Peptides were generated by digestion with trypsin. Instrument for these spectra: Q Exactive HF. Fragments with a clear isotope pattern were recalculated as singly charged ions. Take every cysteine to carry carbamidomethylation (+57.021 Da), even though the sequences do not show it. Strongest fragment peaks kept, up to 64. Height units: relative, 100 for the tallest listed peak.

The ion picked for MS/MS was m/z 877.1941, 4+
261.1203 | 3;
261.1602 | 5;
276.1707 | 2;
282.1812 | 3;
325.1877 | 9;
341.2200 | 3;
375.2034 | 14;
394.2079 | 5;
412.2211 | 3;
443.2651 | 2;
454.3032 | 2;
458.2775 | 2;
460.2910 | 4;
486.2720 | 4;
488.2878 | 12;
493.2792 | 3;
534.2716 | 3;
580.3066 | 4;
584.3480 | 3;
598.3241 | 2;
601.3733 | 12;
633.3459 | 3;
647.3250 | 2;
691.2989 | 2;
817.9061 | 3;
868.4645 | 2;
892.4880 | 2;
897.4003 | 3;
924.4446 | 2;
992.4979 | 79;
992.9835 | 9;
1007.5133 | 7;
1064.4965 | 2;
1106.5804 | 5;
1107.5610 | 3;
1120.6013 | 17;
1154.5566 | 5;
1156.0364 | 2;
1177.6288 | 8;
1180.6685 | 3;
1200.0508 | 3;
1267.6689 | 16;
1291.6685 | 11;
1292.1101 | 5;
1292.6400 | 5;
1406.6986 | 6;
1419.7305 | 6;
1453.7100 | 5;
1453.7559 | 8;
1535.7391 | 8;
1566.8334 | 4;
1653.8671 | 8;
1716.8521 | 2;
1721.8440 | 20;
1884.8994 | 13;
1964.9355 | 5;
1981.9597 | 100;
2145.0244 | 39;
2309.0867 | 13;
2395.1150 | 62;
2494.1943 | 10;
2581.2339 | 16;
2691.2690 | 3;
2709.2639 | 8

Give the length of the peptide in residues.
29 residues in total.

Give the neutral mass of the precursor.
3504.747 Da = 4 × (m/z − 1.00728).

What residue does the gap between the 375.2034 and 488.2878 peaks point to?
Taking the difference yields 113.0844, in agreement with leucine or isoleucine (L/I), residue mass 113.0841.

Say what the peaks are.
1981.9597 → y16
2395.1150 → y19
2145.0244 → y17
1721.8440 → y14
2581.2339 → y21
375.2034 → b3
1884.8994 → y15
601.3733 → b5
488.2878 → b4
1291.6685 → y10
2494.1943 → y20
325.1877 → int. PVQ
2709.2639 → y22
1535.7391 → y12
1406.6986 → y11
1154.5566 → y18++
1964.9355 → y16-NH3
261.1602 → b2
460.2910 → a4
412.2211 → int. PVQS
341.2200 → int. NLL
817.9061 → y13++
1180.6685 → b11-H2O
2691.2690 → y22-H2O
584.3480 → b5-NH3
691.2989 → int. PYSVED
1064.4965 → y17-NH3++
598.3241 → int. PVQSVS

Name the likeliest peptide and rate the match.
IFNLLPVQSVSYYPYSVEDEQPCLHVRPR
Estimated confidence: 99%

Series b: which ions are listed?
b2, b3, b4 and b5.